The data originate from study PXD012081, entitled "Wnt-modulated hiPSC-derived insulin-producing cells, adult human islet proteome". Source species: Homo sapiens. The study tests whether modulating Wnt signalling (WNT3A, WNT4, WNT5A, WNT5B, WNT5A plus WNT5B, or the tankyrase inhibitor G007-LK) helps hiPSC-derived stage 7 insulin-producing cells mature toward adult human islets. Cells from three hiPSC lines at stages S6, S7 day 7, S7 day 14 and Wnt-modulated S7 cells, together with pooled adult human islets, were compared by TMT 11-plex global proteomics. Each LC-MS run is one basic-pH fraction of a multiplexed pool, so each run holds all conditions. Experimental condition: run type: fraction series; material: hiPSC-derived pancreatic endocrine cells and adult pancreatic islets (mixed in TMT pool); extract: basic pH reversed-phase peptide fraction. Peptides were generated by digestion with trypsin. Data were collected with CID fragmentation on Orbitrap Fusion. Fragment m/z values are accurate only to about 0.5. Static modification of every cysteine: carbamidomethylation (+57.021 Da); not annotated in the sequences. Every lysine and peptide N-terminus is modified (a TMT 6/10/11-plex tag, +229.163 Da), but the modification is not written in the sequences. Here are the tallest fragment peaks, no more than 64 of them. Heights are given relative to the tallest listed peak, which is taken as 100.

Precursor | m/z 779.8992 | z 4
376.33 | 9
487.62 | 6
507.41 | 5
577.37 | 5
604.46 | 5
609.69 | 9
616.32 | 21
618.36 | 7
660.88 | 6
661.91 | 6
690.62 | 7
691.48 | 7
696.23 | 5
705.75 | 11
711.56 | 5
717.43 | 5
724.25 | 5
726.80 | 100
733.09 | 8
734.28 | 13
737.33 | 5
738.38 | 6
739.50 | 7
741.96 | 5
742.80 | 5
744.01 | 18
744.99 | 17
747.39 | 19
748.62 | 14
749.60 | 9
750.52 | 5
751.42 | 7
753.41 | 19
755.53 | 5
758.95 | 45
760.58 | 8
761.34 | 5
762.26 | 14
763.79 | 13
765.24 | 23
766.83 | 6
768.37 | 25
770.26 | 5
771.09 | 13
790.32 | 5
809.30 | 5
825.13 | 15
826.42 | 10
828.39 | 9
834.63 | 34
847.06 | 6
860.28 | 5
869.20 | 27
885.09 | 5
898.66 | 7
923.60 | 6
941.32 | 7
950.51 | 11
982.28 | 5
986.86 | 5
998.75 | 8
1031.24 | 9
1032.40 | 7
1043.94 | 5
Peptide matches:
1. QQTTLTEWYSAQENSFKPESQR (90%)
Modifications: only the fixed ones; Formula: C131[13C]8H212N34[15N]2O45; Monoisotopic mass: 3115.5616 Da; Bond coverage: 3 of 21; Protein match: 3'-5' RNA helicase YTHDC2 (YTHDC2, Q9H6S0); Protein's organism: Homo sapiens
What each peak is: 616.32: y5; 869.20: y13(2+); 950.51: y14(2+); 825.13: b12-H2O(2+) or y12(2+)